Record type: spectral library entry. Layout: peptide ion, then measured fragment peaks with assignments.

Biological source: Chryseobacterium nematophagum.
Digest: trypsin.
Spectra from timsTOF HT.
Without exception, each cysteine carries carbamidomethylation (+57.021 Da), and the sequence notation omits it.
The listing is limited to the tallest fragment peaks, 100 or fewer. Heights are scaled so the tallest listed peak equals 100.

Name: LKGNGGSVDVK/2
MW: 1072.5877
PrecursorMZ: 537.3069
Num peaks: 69
242.187 1 b2
246.181 6 y2
283.139 1
302.136 1 int(SVD)
310.115 1
338.109 2
356.120 2
359.156 1 int(GSVD)
361.208 6 y3
398.168 2
409.183 2
413.250 1 b4
416.178 2
427.195 1
437.179 3
454.205 1
455.189 2
460.277 3 y4
501.245 1
512.207 1
527.294 2 b6
528.789 1 precursor-NH3++
530.220 2
547.309 3 y5
552.205 4
569.231 4
570.216 3
587.243 8
596.315 1 b7-H2O
600.311 2
604.330 4 y6
614.327 2 b7
651.271 1
658.313 2
661.352 13 y7
668.301 2
669.288 2
686.310 3
695.377 1 b8-H2O
697.330 1
698.313 3
713.393 2 b8
715.337 19
726.307 1
758.371 2 y8-NH3
775.395 11 y8
786.411 2
793.386 3
797.379 2
810.410 2 b9-H2O
811.398 3 b9-NH3
814.408 5 y9-H2O
815.393 4 y9-NH3
815.399 2
827.418 1
828.422 27 b9
832.418 100 y9
842.401 1
899.496 1 a10
909.469 1
927.491 3 b10
942.485 2
942.505 1 y10-H2O
943.486 5 y10-NH3
960.513 37 y10
971.484 3
1038.558 2
1057.572 2
1073.598 27 precursor
Est. probability: 99%